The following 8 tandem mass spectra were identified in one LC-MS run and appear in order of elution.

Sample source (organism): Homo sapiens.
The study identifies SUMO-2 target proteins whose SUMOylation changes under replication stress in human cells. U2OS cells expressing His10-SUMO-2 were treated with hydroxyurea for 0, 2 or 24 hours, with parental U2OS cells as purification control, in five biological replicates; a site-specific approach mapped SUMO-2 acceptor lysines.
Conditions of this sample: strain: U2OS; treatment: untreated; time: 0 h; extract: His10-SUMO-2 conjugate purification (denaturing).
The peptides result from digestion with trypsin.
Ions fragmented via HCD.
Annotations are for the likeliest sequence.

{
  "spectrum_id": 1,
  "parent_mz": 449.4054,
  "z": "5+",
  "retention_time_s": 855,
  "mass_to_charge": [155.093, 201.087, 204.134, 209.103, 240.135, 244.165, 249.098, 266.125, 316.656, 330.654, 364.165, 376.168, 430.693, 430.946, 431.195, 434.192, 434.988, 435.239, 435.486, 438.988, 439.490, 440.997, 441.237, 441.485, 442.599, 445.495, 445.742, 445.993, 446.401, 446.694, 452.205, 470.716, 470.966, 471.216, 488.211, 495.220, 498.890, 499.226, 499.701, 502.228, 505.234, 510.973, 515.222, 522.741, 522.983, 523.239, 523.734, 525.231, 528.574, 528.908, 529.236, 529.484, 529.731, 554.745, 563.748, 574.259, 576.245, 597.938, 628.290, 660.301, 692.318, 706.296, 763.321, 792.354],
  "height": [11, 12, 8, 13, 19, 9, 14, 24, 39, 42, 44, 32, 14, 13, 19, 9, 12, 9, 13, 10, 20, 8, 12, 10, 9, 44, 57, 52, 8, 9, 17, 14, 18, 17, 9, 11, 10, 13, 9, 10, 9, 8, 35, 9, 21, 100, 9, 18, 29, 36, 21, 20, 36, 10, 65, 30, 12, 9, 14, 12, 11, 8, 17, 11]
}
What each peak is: 201.087 internal AE; 204.134 y2+; 209.103 internal AH; 249.098 b2-NH3+; 266.125 b2+; 330.654 b5++; 364.165 y3+; 376.168 y9+++; 430.693 b7++; 434.192 b3-H2O+; 446.694 y7++; 452.205 b3+; 495.220 b8++; 505.234 b4-H2O+; 515.222 y8++; 523.239 b4+; 528.574 y13+++; 528.908 y13+++ isotope; 554.745 y9-H2O++; 563.748 y9++; 574.259 y14+++; 576.245 y5+; 597.938 y15+++; 660.301 b5+; 692.318 y11++; 792.354 y13++
Top hit: HQWAHAEEKPHRC(cam)PDC(cam)GK
Chance of being right: 99%
Stretches of unproven order: H1-Q2, A6-E7, R12-C13, P14-D15, G17-K18

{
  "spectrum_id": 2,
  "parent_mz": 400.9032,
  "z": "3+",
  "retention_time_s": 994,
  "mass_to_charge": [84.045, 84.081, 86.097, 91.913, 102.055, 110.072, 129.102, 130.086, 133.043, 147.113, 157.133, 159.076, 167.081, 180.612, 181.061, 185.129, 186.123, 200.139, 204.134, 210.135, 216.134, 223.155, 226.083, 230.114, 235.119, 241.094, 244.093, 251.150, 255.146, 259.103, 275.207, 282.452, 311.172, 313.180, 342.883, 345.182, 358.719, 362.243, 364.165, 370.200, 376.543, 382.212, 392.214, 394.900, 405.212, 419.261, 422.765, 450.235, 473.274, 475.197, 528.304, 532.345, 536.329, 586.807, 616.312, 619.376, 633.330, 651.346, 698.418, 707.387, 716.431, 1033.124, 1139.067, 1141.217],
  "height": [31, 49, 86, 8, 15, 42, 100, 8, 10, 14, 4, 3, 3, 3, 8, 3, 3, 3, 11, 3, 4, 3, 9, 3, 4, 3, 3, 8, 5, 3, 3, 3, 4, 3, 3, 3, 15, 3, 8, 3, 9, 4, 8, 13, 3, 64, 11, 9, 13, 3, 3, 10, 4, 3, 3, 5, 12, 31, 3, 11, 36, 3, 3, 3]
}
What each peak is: 84.045 imm. E-H2O; 84.081 imm. K-NH3; 86.097 imm. L/I; 102.055 a1+; 129.102 y1-H2O+; 130.086 y1-NH3+; 147.113 y1+; 210.135 y4++; 216.134 internal SK; 226.083 b2-H2O+; 244.093 b2+; 275.207 y2+; 358.719 y7++; 362.243 y3+; 394.900 precursor-H2O+++; 419.261 y4+; 422.765 y8++; 532.345 y5+; 536.329 y10++; 619.376 y6+; 651.346 b6-H2O+; 698.418 y7-H2O+; 716.431 y7+
Top hit: ENIKPSLGSKK
Chance of being right: 99%
Stretches of unproven order: none

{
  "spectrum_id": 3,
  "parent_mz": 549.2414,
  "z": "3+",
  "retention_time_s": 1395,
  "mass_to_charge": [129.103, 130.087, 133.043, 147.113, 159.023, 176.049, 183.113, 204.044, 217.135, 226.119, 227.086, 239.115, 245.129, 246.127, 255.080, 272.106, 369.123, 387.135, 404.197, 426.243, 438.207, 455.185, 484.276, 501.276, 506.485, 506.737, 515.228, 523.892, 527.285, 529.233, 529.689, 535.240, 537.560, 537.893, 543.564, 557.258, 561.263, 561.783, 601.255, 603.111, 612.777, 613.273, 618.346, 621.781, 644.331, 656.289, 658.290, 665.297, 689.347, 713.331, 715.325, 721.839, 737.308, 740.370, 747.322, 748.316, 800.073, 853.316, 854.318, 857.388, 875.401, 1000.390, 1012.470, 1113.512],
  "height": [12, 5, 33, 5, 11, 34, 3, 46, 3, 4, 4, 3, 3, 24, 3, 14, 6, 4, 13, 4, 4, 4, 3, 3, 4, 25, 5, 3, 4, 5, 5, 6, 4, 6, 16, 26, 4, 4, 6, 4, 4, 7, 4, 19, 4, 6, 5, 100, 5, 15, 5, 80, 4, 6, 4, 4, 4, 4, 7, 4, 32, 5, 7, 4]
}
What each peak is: 129.103 y1-H2O+; 130.087 y1-NH3+; 133.043 imm. C(cam); 147.113 y1+; 176.049 a1+; 204.044 b1+; 239.115 internal TH; 369.123 internal EPC(cam)-H2O; 387.135 internal EPC(cam); 404.197 y3+; 438.207 y7++; 506.737 y8++; 515.228 y4-H2O+; 543.564 precursor-NH3+++; 557.258 y9++; 612.777 y10-H2O++; 613.273 y10-NH3++; 621.781 y10++; 656.289 y11-H2O++; 665.297 y11++; 689.347 y5+; 713.331 y12-NH3++; 721.839 y12++; 857.388 y7-H2O+; 875.401 y7+; 1012.470 y8+; 1113.512 y9+
Top hit: (carb)-C(cam)LSETHGEREPC(cam)K
Chance of being right: 99%
Stretches of unproven order: G7-E8, R9-E10, P11-C12

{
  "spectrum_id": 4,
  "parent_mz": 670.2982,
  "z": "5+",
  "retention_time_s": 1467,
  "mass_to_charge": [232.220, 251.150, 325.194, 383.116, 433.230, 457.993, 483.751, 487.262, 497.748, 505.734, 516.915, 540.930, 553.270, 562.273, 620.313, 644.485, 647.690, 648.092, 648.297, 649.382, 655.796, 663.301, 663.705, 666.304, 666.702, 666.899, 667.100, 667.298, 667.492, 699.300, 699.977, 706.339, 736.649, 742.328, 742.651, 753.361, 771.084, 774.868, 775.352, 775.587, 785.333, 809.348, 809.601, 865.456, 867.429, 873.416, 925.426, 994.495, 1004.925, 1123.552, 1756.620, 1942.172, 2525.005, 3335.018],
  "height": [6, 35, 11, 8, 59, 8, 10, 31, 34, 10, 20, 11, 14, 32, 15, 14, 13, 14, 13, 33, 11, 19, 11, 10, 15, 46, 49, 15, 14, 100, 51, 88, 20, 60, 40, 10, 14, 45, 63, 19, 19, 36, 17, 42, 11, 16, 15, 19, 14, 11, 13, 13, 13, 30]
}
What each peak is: 251.150 b2+; 325.194 b5++; 433.230 b7++; 487.262 y4+; 497.748 b8++; 516.915 y14+++; 553.270 b9-H2O++; 562.273 b9++; 620.313 y11++; 649.382 b5+; 666.702 precursor-H2O^5; 666.899 precursor-NH3^5; 667.100 precursor-NH3^5 isotope; 667.298 precursor-NH3^5 2nd isotope; 699.300 y19+++; 706.339 y13++; 742.328 y20+++; 774.868 y14++; 785.333 y21+++; 865.456 b7+; 994.495 b8+; 1004.925 y18++; 1123.552 b9+
Top hit: LHRIETDEEESC(cam)DNAHGDANQPARDSQPR
Chance of being right: 90%
Stretches of unproven order: L1-H2, R3-E5, T6-D7, C12-A15, G17-D18, A19-D25, S26-R29

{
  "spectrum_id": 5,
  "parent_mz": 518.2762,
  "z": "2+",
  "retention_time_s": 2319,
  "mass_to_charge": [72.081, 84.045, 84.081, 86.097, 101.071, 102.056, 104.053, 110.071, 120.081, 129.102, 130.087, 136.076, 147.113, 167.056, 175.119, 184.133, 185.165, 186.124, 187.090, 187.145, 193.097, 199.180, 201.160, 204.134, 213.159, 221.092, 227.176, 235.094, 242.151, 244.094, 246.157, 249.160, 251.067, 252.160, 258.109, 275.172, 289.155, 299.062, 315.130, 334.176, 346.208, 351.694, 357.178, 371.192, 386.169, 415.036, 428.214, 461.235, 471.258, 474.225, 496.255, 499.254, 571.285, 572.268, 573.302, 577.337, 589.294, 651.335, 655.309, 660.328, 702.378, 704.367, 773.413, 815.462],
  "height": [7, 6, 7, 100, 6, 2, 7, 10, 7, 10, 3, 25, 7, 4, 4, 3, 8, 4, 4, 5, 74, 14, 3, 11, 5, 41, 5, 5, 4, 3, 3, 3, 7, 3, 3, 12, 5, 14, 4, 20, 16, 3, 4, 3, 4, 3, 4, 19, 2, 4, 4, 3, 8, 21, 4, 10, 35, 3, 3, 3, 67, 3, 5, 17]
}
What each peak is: 84.045 imm. Q-NH3; 84.081 imm. K-NH3; 86.097 imm. L/I; 101.071 imm. Q; 129.102 y1-H2O+; 130.087 y1-NH3+; 136.076 imm. Y; 147.113 y1+; 186.124 y2-H2O+; 193.097 a2+; 199.180 internal IL-CO; 204.134 y2+; 221.092 b2+; 227.176 internal IL; 242.151 internal LQ; 244.094 internal QD; 258.109 internal DAA; 275.172 y3+; 315.130 internal QDA; 334.176 b3+; 346.208 y4+; 351.694 y7++; 357.178 internal LQD; 386.169 internal QDAA; 428.214 internal LQDA; 461.235 y5+; 571.285 y6-H2O+; 572.268 y6-NH3+; 589.294 y6+; 702.378 y7+; 815.462 y8+
Top hit: GYILQDAAGK
Chance of being right: 99%
Stretches of unproven order: G1-Y2

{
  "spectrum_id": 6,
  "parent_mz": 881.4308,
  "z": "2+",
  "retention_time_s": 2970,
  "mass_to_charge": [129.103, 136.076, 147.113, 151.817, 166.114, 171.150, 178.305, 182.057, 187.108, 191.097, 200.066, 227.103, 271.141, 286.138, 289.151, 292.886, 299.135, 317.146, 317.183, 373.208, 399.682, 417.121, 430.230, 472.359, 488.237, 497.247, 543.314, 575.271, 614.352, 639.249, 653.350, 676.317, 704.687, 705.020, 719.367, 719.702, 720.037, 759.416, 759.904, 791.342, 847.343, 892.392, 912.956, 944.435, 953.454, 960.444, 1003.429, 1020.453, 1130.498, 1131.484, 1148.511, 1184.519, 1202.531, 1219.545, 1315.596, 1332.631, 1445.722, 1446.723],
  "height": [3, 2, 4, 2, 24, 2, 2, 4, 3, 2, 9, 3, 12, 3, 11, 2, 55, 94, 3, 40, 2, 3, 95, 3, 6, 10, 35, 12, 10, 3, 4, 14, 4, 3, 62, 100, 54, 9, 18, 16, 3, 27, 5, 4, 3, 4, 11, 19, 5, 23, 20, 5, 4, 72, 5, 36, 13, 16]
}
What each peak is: 129.103 y1-H2O+; 147.113 y1+; 187.108 internal SV; 200.066 b2-H2O+; 227.103 internal PE; 289.151 a3+; 299.135 b3-H2O+; 317.146 b3+; 373.208 y3+; 430.230 b4+; 488.237 y4+; 543.314 b5+; 575.271 y5+; 614.352 b6+; 676.317 y6+; 791.342 y7+; 892.392 y8+; 1003.429 y9-NH3+; 1020.453 y9+; 1130.498 y10-H2O+; 1131.484 y10-NH3+; 1148.511 y10+; 1202.531 y11-NH3+; 1219.545 y11+; 1315.596 y12-NH3+; 1332.631 y12+; 1445.722 y13+; 1446.723 y13+ isotope
Top hit: (carb)-SSVLIAQQTDTSDPEK
Chance of being right: 99%
Stretches of unproven order: S1-V3, P14-E15

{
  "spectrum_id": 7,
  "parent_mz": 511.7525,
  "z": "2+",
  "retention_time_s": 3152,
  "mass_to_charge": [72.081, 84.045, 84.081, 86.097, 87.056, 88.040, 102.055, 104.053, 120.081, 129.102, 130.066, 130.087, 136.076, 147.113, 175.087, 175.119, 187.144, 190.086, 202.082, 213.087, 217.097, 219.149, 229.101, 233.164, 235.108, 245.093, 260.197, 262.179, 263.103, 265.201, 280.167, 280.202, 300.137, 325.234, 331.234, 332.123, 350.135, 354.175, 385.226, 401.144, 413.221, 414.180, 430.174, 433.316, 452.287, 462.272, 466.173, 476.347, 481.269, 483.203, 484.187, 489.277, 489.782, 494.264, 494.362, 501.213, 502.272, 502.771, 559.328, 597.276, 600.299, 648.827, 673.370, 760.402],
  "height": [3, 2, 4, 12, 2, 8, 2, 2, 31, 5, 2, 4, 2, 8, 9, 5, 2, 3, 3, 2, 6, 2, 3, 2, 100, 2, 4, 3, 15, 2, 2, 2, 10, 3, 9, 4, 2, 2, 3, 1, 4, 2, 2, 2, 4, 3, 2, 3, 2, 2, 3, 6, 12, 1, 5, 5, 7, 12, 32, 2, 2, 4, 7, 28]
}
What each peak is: 84.081 imm. K-NH3; 86.097 imm. L/I; 87.056 imm. N; 88.040 a1+; 104.053 imm. M; 120.081 imm. F; 129.102 y1-H2O+; 130.087 y1-NH3+; 147.113 y1+; 202.082 internal SN; 229.101 internal PM; 235.108 a2+; 245.093 b2-H2O+; 260.197 y2+; 263.103 b2+; 280.167 y5++; 300.137 internal PMA; 331.234 y3+; 332.123 b3-H2O+; 350.135 b3+; 413.221 internal PMAL; 414.180 internal NPMA; 430.174 internal SNPM; 462.272 y4+; 559.328 y5+; 673.370 y6+; 760.402 y7+
Top hit: DFSNPMALK
Chance of being right: 99%
Stretches of unproven order: D1-F2

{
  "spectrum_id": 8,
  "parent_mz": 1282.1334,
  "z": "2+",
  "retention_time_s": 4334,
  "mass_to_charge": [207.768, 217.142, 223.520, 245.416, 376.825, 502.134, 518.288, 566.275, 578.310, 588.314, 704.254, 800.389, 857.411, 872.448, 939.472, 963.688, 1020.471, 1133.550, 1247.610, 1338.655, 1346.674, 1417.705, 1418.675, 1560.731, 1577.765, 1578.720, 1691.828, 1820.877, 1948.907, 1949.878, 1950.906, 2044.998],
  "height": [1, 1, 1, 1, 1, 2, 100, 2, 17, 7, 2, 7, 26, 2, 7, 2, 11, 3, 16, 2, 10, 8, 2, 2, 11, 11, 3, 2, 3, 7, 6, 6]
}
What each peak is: 588.314 y5+; 800.389 y7+; 857.411 y8+; 872.448 b8+; 1020.471 y9+; 1133.550 y10+; 1247.610 y11+; 1346.674 y12+; 1417.705 y13+; 1560.731 y14-NH3+; 1577.765 y14+; 1948.907 y17+; 2044.998 y18-NH3+
Top hit: ITAQSIEELC(cam)AVNLYGPDAQVDR at M+1
Chance of being right: 90%
Stretches of unproven order: I1-I6, P17-D18, A19-R23